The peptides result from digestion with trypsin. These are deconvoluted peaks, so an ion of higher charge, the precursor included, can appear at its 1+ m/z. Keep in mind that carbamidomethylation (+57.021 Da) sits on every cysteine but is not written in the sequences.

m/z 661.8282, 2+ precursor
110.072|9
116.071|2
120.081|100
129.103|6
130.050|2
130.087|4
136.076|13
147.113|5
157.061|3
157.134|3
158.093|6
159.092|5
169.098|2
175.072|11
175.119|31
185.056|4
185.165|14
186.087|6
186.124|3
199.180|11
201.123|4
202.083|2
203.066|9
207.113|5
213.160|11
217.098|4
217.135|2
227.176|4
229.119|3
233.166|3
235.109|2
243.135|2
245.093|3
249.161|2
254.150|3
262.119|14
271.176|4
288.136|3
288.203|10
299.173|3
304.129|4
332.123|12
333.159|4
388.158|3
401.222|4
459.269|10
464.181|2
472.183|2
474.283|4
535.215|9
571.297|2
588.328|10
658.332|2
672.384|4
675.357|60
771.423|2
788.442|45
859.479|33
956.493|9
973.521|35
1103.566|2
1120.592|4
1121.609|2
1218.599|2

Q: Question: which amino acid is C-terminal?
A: It is arginine (R).

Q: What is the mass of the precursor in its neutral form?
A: 1321.642 Da. Working: subtract the proton mass 1.00728 from the m/z, then multiply by 2.

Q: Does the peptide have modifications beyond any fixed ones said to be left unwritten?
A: None.

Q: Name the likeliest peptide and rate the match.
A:
#1 DSFNALSNWLR (prob. 99%)

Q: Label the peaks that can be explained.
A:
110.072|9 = ?
116.071|2 = ?
120.081|100 = immonium F
129.103|6 = ?
130.050|2 = ?
130.087|4 = ?
136.076|13 = ?
147.113|5 = ?
157.061|3 = ?
157.134|3 = ?
158.093|6 = y1-NH3
159.092|5 = immonium W
169.098|2 = ?
175.072|11 = a2
175.119|31 = y1
185.056|4 = b2-H2O
185.165|14 = ?
186.087|6 = NA internal
186.124|3 = ?
199.180|11 = ?
201.123|4 = LS internal
202.083|2 = SN internal
203.066|9 = b2
207.113|5 = SF-CO internal
213.160|11 = ?
217.098|4 = SF-H2O internal
217.135|2 = ?
227.176|4 = ?
229.119|3 = ?
233.166|3 = ?
235.109|2 = SF internal
243.135|2 = ?
245.093|3 = ?
249.161|2 = ?
254.150|3 = ?
262.119|14 = FN internal
271.176|4 = y2-NH3
288.136|3 = ?
288.203|10 = y2
299.173|3 = NAL internal
304.129|4 = ?
332.123|12 = b3-H2O
333.159|4 = FNA internal
388.158|3 = ?
401.222|4 = ?
459.269|10 = ?
464.181|2 = b4
472.183|2 = ?
474.283|4 = y3
535.215|9 = b5
571.297|2 = y4-NH3
588.328|10 = y4
658.332|2 = y5-NH3
672.384|4 = ?
675.357|60 = y5
771.423|2 = y6-NH3
788.442|45 = y6
859.479|33 = y7
956.493|9 = y8-NH3
973.521|35 = y8
1103.566|2 = y9-NH3
1120.592|4 = y9
1121.609|2 = ?
1218.599|2 = ?

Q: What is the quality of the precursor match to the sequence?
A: Expected m/z 661.8280; deviation +0.3 ppm.